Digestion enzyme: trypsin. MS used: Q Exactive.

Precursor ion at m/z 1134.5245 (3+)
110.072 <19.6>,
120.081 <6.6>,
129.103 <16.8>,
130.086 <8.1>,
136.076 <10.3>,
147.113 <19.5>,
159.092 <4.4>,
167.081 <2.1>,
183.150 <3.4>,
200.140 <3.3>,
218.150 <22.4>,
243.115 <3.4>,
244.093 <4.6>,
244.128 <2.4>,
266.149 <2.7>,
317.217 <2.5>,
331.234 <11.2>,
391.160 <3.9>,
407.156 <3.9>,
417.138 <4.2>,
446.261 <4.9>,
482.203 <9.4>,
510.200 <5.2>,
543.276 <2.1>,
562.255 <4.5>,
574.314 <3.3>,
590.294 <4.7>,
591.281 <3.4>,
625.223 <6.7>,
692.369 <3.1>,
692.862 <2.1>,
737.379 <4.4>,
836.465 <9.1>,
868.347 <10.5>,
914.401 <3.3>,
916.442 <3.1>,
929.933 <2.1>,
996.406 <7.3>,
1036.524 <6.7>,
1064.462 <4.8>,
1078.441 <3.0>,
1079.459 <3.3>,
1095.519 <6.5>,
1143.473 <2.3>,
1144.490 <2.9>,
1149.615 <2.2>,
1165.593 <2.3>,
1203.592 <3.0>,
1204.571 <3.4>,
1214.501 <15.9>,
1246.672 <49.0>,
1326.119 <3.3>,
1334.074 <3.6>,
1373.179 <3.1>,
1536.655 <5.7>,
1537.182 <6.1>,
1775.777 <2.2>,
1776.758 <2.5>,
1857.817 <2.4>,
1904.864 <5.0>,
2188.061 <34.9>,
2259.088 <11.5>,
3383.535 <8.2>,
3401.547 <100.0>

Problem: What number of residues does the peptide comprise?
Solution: The peptide is 29 residues long.

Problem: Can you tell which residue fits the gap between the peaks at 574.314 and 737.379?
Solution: The residue mass of tyrosine (Y) is 163.063, which matches the gap of 163.065.

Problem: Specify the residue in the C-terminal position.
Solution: Residue: lysine (K).

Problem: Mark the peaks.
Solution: 147.113 y1, 218.150 y2, 331.234 y3, 446.261 y4, 574.314 y5, 737.379 y6, 1036.524 y9, 1149.615 y10, 1246.672 y11, 692.369 y12++, 2188.061 y19, 2259.088 y20, 1203.592 y21++, 510.200 b4, 625.223 b5, 868.347 b7, 996.406 b8, 1143.473 b9, 1214.501 b10, 1775.777 b15, 1078.441 b18++, 129.103 y1-H2O, 130.086 y1-NH3, 200.140 y2-H2O, 482.203 a4, 3401.547 p, 244.093 int. DQ, 244.128 int. DK, 391.160 int. DQF, 407.156 int. YQD, 417.138 int. DWD, 562.255 int. PSVYD, 110.072 H immonium, 120.081 F immonium, 136.076 Y immonium, 159.092 W immonium

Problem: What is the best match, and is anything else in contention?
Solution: [Gln->pyro-Glu]-QPDWDKDQFAPSVYDENHPIGEIYQDIAK
Chance of being right: 99%

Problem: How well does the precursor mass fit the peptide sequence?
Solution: Calc. m/z 1134.5247, error -0.2 ppm.